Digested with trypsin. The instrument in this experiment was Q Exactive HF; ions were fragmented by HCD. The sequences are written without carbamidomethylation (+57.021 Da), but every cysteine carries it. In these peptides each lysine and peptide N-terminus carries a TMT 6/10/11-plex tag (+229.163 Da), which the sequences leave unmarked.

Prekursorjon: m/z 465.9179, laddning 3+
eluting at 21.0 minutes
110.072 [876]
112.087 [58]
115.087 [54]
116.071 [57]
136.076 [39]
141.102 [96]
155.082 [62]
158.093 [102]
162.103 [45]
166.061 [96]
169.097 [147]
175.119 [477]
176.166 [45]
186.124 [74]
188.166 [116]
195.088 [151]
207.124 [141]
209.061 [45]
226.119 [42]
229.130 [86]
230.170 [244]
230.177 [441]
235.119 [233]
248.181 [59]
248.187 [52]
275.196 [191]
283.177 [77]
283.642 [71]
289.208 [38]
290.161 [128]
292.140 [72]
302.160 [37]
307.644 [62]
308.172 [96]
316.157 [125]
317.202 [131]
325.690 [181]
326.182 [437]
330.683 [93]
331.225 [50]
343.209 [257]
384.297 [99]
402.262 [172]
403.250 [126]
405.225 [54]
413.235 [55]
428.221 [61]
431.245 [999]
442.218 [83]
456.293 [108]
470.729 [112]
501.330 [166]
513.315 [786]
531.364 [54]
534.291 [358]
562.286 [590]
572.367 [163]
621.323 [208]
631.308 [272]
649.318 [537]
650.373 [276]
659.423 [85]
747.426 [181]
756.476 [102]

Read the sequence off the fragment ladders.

Neutral precursor mass: 1394.732 Da, from m/z 465.9179 at charge 3+.

The y ions, taken from the C-terminus, build up from water plus a proton (19.018):
y1 175.119: +156.101 = R
y3 343.209: +168.090 = possibly A + P
y4 456.293: +113.084 = L/I
y5 513.315: +57.022 = G
y6 650.373: +137.058 = H
y7 747.426: +97.053 = P
From the last y ion to the intact peptide (MH+): 648.31 = an unassigned stretch

From a start of one proton (1.007), the b ions read from the N-terminal end:
b1 317.202: +316.195 = S with the terminal +229.16
b2 431.245: +114.043 = N
b3 562.286: +131.041 = M
b4 649.318: +87.032 = S

Partial sequence: SNMSPHGL[168.090]R. Mass does not tell L from I, so L stands for either.

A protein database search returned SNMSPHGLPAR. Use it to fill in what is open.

PA weighs 168.090, for the gap of 168.090.
Its calculated mass is 1394.729 Da, and the precursor gives 1394.732.

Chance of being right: 99%
Peak identities:
* 110.072 = immonium H
* 112.087 = immonium R-NH3
* 141.102 = internal PA-CO
* 158.093 = y1-NH3
* 169.097 = internal PA
* 175.119 = y1
* 195.088 = internal HG
* 207.124 = internal PH-CO
* 229.130 = y2-NH3
* 230.170 = tag ion
* 235.119 = internal PH
* 289.208 = a1
* 292.140 = internal PHG
* 308.172 = internal HGL
* 317.202 = b1
* 325.690 = y6²⁺
* 326.182 = y3-NH3
* 343.209 = y3
* 403.250 = a2
* 405.225 = internal PHGL
* 413.235 = b2-H2O
* 431.245 = b2
* 442.218 = b6²⁺
* 456.293 = y4
* 470.729 = b7²⁺
* 513.315 = y5
* 534.291 = a3
* 562.286 = b3
* 621.323 = a4
* 631.308 = b4-H2O
* 649.318 = b4
* 650.373 = y6
* 747.426 = y7